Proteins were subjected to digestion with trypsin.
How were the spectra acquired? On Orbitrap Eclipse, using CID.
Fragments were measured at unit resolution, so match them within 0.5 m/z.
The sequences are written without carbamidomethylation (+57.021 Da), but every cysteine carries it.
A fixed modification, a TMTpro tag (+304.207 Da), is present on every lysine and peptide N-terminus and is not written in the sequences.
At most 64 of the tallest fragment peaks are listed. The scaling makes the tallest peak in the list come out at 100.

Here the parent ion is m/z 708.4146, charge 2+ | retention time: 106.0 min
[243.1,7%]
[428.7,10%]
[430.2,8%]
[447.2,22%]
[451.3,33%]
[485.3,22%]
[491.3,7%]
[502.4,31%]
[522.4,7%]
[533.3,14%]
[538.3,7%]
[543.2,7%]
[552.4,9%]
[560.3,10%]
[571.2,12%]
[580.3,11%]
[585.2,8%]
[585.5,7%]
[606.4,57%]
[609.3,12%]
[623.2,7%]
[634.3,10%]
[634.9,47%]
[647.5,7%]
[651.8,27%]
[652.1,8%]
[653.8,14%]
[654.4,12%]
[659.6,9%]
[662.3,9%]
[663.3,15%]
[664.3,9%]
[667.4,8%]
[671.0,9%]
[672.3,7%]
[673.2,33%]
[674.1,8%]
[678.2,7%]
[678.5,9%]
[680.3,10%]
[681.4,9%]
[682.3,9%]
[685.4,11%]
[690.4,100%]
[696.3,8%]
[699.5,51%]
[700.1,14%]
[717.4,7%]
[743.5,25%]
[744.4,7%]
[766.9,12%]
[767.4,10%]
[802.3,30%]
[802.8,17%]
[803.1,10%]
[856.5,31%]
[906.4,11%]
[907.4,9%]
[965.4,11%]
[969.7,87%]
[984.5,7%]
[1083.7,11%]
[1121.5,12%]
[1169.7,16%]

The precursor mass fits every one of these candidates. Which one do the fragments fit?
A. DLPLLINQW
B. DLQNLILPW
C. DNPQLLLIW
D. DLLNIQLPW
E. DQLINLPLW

Final answer: A, DLPLLINQW. Count of matched b and y ions: 8 for A, 1 for B, 0 for C, 2 for D and 0 for E.

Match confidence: 0.99
Fragment annotation: 969.7 [b6+] | 699.5 [precursor-H2O++] | 673.2 [y5+] | 856.5 [b5+] | 743.5 [b4+] | 447.2 [y3+] | 533.3 [b2+] | 1083.7 [b7+] | 560.3 [y4+] | 674.1 [y5+ isotope] | 430.2 [y3-NH3+] | 543.2 [y4-NH3+] | 744.4 [b4+ isotope]